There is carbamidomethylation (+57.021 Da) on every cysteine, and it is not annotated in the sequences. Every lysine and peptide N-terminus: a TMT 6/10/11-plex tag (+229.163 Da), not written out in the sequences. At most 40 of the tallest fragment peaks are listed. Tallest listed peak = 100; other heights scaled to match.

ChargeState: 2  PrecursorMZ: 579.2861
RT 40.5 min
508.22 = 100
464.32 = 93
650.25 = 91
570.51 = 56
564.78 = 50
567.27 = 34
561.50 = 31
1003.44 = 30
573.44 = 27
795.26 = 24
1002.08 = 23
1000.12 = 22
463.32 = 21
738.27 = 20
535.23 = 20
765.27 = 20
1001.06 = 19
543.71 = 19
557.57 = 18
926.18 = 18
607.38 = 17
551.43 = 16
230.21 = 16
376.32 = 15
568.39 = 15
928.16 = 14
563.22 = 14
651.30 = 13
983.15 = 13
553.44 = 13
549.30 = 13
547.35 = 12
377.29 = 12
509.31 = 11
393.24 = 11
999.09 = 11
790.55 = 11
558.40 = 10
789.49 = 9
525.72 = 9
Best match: YDVMGMGR (confidence 99%)
Molecular formula: C46[13C]4H81N12[15N]O14S2
Monoisotopic mass: 1156.5572 Da
Intensity explained: 40%
Backbone bonds with an ion: 6 of 7
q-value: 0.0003
Residues the ladder does not order: G7-R8
Peak annotations: 393.24 [b1], 508.22 [b2], 509.31 [b2 isotope], 551.43 [y5], 570.51 [precursor-H2O++], 607.38 [b3], 650.25 [y6], 651.30 [y6 isotope], 738.27 [b4], 765.27 [y7], 795.26 [b5], 926.18 [b6]

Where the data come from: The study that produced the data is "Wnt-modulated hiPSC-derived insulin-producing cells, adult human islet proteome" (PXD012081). The sample was sourced from Homo sapiens. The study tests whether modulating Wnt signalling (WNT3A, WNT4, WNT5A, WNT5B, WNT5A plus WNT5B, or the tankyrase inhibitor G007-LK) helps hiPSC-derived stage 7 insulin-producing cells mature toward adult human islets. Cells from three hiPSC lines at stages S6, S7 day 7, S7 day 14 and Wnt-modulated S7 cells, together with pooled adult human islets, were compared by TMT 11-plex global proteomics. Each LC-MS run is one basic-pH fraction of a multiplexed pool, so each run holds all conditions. Experimental condition: run type: fraction series; material: hiPSC-derived pancreatic endocrine cells and adult pancreatic islets (mixed in TMT pool); extract: basic pH reversed-phase peptide fraction. Proteolysis: trypsin. Which instrument and fragmentation? Orbitrap Fusion and CID. Low-resolution MS/MS; allow 0.5 m/z on fragment masses.